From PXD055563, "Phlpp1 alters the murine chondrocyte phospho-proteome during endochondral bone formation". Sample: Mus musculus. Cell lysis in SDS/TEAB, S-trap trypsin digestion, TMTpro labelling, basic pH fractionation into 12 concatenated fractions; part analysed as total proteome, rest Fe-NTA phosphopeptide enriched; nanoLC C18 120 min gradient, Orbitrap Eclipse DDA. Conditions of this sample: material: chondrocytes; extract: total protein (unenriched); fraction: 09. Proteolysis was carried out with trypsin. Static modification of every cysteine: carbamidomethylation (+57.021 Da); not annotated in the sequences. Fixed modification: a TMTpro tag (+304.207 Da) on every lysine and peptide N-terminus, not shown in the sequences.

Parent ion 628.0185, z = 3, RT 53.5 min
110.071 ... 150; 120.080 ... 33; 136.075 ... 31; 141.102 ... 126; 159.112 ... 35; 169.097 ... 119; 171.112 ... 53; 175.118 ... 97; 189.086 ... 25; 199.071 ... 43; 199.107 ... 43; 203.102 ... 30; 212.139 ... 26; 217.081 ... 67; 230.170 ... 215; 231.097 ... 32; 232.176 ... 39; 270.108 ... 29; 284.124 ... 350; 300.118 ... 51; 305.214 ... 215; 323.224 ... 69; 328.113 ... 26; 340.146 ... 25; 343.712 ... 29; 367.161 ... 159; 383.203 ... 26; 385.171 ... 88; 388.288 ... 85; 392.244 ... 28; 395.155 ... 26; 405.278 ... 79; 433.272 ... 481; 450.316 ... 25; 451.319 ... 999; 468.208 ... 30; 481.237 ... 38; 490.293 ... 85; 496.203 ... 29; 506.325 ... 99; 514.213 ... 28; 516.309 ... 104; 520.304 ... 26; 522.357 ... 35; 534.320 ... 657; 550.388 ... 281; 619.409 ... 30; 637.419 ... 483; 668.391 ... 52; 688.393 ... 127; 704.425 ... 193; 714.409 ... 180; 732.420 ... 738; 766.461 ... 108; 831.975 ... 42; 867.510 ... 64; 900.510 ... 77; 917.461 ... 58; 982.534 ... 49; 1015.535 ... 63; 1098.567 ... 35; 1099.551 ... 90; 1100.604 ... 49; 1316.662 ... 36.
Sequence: QTPTPADTESVK
Chance of being right: 99%
Mods: only the fixed ones
Precursor mass error: -0.2 ppm
Backbone bonds with an ion: 9 of 11
Source protein: Dystonin (Dst, Q91ZU6)
Organism: Mus musculus
Labelled peaks:
141.102  PA-CO internal
169.097  PA internal
171.112  TP-CO internal
189.086  DT-CO internal
199.071  DT-H2O internal
199.107  TP internal
203.102  TE-CO internal
217.081  DT internal
231.097  TE internal
284.124  PAD internal
305.214  whole tag
385.171  TPAD internal
405.278  a(1)
433.272  b(1)
451.319  y(1)
506.325  a(2)
514.213  PADTE internal
516.309  b(2)-H2O
534.320  b(2)
550.388  y(2)
619.409  y(3)-H2O
637.419  y(3)
704.425  a(4)
714.409  b(4)-H2O
732.420  b(4)
766.461  y(4)
867.510  y(5)
900.510  b(6)
982.534  y(6)
1015.535  b(7)
1098.567  b(8)-H2O
1099.551  b(8)-NH3